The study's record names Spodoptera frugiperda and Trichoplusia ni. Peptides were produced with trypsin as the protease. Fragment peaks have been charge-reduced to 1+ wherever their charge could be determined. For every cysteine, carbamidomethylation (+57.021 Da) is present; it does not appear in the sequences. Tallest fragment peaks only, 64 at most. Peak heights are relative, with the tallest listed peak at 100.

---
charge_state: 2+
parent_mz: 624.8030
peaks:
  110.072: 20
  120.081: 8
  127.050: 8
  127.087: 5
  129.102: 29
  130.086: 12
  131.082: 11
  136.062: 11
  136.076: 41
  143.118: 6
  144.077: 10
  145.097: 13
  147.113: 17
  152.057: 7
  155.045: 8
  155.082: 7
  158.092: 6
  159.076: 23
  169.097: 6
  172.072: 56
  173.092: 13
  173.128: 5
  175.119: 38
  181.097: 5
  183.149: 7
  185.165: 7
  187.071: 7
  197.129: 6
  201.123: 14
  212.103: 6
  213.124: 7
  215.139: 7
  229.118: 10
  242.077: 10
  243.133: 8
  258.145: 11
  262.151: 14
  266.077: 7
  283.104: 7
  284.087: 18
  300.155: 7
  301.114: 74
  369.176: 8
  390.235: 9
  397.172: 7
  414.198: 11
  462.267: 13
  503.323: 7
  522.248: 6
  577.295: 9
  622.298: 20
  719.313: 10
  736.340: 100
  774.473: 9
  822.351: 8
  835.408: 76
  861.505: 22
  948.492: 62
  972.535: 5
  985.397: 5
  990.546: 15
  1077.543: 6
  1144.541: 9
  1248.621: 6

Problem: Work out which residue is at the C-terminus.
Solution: R = arginine.

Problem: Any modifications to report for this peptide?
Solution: The answer is no.

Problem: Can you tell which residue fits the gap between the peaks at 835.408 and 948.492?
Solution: It works out to 113.084, which fits leucine or isoleucine (L/I) (residue mass 113.084).

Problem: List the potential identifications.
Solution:
- NGELVNCSSLR 99%

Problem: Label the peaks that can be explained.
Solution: 175.12: y1+ +R, 462.27: y4+ +SSL, 622.30: y5+ +C, 736.34: y6+ +N, 835.41: y7+ +V, 948.49: y8+ +L, 1077.54: y9+ +E, 172.07: b2+ +NG, 301.11: b3+ +E, 414.20: b4+ +L, 158.09: y1-NH3+, 719.31: y6-NH3+, 155.05: b2-NH3+, 283.10: b3-H2O+, 284.09: b3-NH3+, 397.17: b4-NH3+, 144.08: a2+, 159.08: internal GE-CO, 173.13: internal SL-CO, 187.07: internal GE, 201.12: internal SL, 215.14: internal EL-CO, 243.13: internal EL, 300.16: internal GEL

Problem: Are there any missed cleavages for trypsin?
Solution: Missed sites: 0.

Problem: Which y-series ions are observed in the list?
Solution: y1, y4, y5, y6, y7, y8 and y9.

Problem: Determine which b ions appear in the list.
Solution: b2, b3 and b4.

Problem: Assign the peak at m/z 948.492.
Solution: For m/z 948.492, the assignment is y8+: the last 8 residues (LVNCSSLR), charge 1+.